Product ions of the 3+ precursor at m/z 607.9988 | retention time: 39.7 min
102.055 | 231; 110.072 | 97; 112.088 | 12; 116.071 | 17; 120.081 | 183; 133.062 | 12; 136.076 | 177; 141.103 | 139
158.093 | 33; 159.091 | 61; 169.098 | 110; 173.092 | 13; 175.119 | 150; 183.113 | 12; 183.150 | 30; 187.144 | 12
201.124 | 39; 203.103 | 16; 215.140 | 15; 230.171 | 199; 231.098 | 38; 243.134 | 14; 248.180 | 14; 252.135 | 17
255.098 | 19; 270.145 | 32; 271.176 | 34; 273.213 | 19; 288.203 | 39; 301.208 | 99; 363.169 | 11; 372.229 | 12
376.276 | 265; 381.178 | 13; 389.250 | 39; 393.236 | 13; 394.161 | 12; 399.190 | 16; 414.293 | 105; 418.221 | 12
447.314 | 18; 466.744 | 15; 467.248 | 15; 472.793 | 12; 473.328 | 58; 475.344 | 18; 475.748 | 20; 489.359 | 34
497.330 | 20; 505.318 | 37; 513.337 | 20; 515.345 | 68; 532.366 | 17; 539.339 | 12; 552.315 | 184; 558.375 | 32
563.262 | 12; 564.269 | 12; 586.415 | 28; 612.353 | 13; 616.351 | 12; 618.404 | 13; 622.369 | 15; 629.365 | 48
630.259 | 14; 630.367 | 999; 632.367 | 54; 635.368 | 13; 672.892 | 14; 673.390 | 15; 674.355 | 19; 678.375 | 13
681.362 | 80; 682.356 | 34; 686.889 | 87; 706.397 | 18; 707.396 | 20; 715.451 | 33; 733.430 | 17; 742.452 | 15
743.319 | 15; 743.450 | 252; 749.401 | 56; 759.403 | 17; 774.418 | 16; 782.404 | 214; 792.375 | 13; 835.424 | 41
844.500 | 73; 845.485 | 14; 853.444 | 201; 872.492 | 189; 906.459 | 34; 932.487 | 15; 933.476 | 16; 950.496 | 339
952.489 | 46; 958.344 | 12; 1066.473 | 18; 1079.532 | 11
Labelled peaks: 175.12 = y1 +R, 288.20 = y2 +L, 389.25 = y3 +T, 552.32 = y4 +Y, 681.36 = y5 +E, 782.40 = y6 +T, 853.44 = y7 +A, 950.50 = y8 +P, 475.75 = y8^2, 1079.53 = y9 +E, 301.21 = b1 +[+229.1629]-A, 414.29 = b2 +L, 515.35 = b3 +T, 630.37 = b4 +D, 743.45 = b5 +L, 872.49 = b6 +E, 158.09 = y1-NH3, 271.18 = y2-NH3, 372.23 = y3-NH3, 835.42 = y7-H2O, 418.22 = y7-H2O^2, 932.49 = y8-H2O, 933.48 = y8-NH3, 466.74 = y8-H2O^2, 497.33 = b3-H2O, 612.35 = b4-H2O, 273.21 = a1, 715.45 = a5, 844.50 = a6, 141.10 = int(PA-CO), 169.10 = int(PA), 173.09 = int(AT), 187.14 = int(LT-CO), 203.10 = int(TE-CO), 215.14 = int(LT), 231.10 = int(TE), 243.13 = int(LE), 252.14 = int(PAT-H2O), 270.15 = int(PAT), 394.16 = int(TEY), 399.19 = int(EPAT), 102.06 = imm(E), 112.09 = imm(R-NH3), 136.08 = imm(Y), 230.17 = intact tag, 467.25 = y8-H2O^2 13C
Suggested sequence: [+229.1629]-ALTDLEPATEYTLR [99%]
Molecular formula: C78[13C]4H133N18[15N]O27 | Calculated monoisotopic mass: 1820.9723 Da | Error: +1.3 ppm | Explained intensity: 71% | Bond coverage: 13 of 13 | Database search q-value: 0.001 | Protein match: Tenascin (TNC, P24821) | Protein positions: 1853-1866 | Species: Homo sapiens | Cleavage: one end was not made by the enzyme | Residues whose order the peaks leave open: none

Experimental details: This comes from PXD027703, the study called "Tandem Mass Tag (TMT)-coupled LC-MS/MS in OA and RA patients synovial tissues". Source organism: Homo sapiens. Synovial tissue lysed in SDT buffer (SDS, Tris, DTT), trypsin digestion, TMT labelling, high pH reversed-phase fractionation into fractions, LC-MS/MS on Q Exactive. Recorded for this sample: run type: fraction series; material: synovial tissue; mixed groups: rheumatoid arthritis pools and osteoarthritis pools; extract: high pH reversed-phase peptide fraction. Proteolysis: trypsin. The peptide ions were fragmented by HCD; the mass spectrometer was Q Exactive.